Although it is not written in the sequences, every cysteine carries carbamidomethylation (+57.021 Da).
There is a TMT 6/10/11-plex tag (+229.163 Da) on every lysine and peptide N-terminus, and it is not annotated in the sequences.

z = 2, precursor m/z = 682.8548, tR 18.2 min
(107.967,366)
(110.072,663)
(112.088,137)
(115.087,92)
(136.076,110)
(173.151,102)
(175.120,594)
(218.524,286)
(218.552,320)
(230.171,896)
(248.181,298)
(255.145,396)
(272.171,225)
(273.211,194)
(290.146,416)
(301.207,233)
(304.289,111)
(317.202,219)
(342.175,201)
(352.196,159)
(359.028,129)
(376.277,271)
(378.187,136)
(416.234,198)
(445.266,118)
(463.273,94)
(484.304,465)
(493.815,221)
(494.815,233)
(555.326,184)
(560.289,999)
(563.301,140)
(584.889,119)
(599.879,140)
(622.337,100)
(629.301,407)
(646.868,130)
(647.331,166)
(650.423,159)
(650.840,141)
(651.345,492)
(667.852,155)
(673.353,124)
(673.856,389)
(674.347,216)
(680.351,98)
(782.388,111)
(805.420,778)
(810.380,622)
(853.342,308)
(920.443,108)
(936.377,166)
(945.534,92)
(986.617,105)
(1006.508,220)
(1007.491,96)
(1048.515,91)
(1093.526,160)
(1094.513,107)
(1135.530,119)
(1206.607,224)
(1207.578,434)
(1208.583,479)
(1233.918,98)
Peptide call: SQDSYPVSPR (high)
Formula: C56[13C]4H94N15[15N]O20 | Theoretical neutral mass: 1363.6935 Da | Error: +1.1 ppm | Share of listed intensity explained: 45% | Backbone bonds with an ion: 8 of 9 | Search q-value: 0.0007 | Observed mass: 1363.695 Da | Residues the ladder does not order: P6-V7
Identified fragments:
m/z 112.088: Imm-R-NH3
m/z 136.076: Imm-Y
m/z 175.120: y1
m/z 230.171: whole tag
m/z 255.145: y2-NH3
m/z 272.171: y2
m/z 317.202: b1
m/z 342.175: y3-NH3
m/z 445.266: b2
m/z 555.326: y5
m/z 560.289: b3
m/z 629.301: b4-H2O
m/z 647.331: b4
m/z 673.856: precursor-H2O++
m/z 674.347: precursor-NH3++
m/z 782.388: a5
m/z 805.420: y7
m/z 810.380: b5
m/z 920.443: y8
m/z 1006.508: b7
m/z 1048.515: y9
m/z 1093.526: b8

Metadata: In terms of species, the sample is from Rattus norvegicus. Experimental condition: material: adenohypophysis; multiplexed conditions: negative control and GnRH (gonadorelin) treated. Digest: trypsin. The instrument was Q Exactive HF, and the fragmentation method was HCD.